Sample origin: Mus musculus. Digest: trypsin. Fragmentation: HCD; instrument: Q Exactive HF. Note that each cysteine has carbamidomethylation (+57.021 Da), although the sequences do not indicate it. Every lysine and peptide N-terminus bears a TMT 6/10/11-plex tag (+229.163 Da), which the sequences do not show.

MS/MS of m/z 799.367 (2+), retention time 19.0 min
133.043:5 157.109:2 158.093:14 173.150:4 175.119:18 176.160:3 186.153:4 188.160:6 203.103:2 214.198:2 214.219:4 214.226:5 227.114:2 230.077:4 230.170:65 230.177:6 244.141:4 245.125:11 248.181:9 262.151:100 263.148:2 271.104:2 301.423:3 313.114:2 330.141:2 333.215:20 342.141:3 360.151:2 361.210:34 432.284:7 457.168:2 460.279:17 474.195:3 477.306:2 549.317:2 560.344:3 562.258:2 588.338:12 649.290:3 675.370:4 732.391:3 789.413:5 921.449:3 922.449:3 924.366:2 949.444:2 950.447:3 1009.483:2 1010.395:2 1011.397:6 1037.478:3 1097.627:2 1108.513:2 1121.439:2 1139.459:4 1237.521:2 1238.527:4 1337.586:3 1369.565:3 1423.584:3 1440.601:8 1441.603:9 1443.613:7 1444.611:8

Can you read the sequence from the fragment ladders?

Precursor: m/z 799.367; charge: 2+; neutral mass: 1596.719 Da.

y ladder, starting at 19.018 for water plus a proton, read from the C-terminus:
y1 175.119: +156.101 = R
y2 262.151: +87.032 = S
y ion 562.258: +300.107 = a gap, perhaps H + Y, or N + W
y ion 649.290: +87.032 = S
y ion 1010.395: +361.105 = a gap, left open
y ion 1237.521: +227.126 = a gap, perhaps A + R, or L/I + N, or Q + V
From the final y ion to the whole peptide (MH+): 360.21 = M with the terminal +229.16

b series (read from the N-terminus; start 1.007, a proton):
b1 361.210: +360.203 = M with the terminal +229.16
b2 460.279: +99.069 = V
b3 588.338: +128.059 = Q
b4 675.370: +87.032 = S
b5 732.391: +57.021 = G
b6 789.413: +57.022 = G
b7 949.444: +160.031 = C(+57.02)

Putting the steps together: MVQSGGCS[300.107 Da]SR. This is not a full sequence.

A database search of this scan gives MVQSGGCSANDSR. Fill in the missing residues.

300.107: AND, 300.107 by calculation
Total: 1596.719 Da calculated, 1596.719 Da from the precursor.

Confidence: confident, 99%
Marked peaks: 133.043 immonium C(cam), 157.109 y(1)-H2O, 158.093 y(1)-NH3, 175.119 y(1), 230.077 int. ND, 230.170 whole tag, 244.141 y(2)-H2O, 245.125 y(2)-NH3, 262.151 y(2), 330.141 int. QSGG, 333.215 a(1), 360.151 y(3)-NH3, 361.210 b(1), 432.284 a(2), 460.279 b(2), 474.195 y(4)-NH3, 560.344 a(3), 562.258 y(5), 588.338 b(3), 649.290 y(6), 675.370 b(4), 732.391 b(5), 789.413 b(6), 921.449 a(7), 922.449 a(7) M+1, 949.444 b(7), 1010.395 y(10), 1237.521 y(12)